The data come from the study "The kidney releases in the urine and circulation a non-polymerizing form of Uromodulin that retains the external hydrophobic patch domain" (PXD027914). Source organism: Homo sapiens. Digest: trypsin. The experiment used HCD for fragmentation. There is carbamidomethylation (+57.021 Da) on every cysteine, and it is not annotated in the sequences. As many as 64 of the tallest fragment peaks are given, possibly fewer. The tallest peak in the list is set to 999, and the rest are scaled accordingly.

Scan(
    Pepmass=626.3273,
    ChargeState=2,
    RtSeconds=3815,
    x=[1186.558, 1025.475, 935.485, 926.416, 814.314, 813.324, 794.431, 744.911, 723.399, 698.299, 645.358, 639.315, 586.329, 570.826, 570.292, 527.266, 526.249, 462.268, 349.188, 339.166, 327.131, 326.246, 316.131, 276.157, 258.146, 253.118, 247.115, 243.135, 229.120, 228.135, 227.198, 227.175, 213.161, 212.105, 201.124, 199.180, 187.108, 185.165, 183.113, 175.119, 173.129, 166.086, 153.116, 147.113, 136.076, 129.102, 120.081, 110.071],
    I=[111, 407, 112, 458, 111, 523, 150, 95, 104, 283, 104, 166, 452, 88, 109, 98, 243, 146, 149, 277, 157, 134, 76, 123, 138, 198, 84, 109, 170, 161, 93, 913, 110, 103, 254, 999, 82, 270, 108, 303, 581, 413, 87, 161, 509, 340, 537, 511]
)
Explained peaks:
| m/z | ion |
|---|---|
| 129.10 | y1-H2O |
| 136.08 | immonium Y |
| 147.11 | y1 |
| 185.17 | internal LV-CO |
| 199.18 | a2 |
| 201.12 | internal LD-CO |
| 213.16 | internal LV |
| 227.18 | b2 |
| 229.12 | internal LD |
| 258.15 | y2-H2O |
| 276.16 | y2 |
| 326.25 | b3 |
| 526.25 | y4 |
| 698.30 | y6 |
| 813.32 | y7 |
| 926.42 | y8 |
| 1025.48 | y9 |
What it could be: {"LLVLDGDSYEK": "99%"}
Mods: none
Error: +0.5 ppm
Intensity explained: 51%
Bond coverage: 7 of 10
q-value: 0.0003
Protein: Na(+)/H(+) exchange regulatory cofactor NHE-RF3 (PDZK1, Q5T2W1)
Specificity: one end was not made by the enzyme
Order taken from the database: G6-D7, S8-Y9